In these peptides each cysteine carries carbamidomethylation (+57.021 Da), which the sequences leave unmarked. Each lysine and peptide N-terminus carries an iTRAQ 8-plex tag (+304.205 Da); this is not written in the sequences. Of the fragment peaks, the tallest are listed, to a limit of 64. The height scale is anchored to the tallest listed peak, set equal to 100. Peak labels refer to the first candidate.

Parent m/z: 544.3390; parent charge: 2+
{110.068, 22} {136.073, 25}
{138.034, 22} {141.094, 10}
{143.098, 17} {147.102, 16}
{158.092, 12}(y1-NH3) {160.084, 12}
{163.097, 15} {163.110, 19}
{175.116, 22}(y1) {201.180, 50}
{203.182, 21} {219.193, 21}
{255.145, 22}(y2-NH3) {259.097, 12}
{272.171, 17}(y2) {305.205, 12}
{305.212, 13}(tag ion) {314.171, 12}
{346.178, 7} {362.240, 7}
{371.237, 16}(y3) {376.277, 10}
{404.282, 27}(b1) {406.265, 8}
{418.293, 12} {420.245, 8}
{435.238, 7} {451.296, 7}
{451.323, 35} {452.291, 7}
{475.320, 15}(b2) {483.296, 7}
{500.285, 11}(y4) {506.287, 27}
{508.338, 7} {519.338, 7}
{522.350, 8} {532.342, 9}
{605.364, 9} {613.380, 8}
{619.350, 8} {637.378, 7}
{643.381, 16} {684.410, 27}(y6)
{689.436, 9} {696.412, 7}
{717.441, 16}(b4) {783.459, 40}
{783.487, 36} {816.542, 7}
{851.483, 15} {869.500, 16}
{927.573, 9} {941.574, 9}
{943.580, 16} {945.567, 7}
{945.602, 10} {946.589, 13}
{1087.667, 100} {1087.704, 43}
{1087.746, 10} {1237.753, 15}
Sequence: VAIEVPR (0.99)
Calculated monoisotopic mass: 1086.6704 Da
Error: -6.4 ppm
Share of listed intensity explained: 19%
Bonds covered: 6 of 6
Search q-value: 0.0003
Residues the ladder does not order: none

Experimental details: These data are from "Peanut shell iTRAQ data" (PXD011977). The sample was sourced from Arachis hypogaea. Experimental condition: run type: fraction series; material: shell; extract: high-pH reversed-phase peptide fraction; itraq channels: mixed treatment conditions. Enzymatic digestion was performed using trypsin. The instrument was TripleTOF 5600.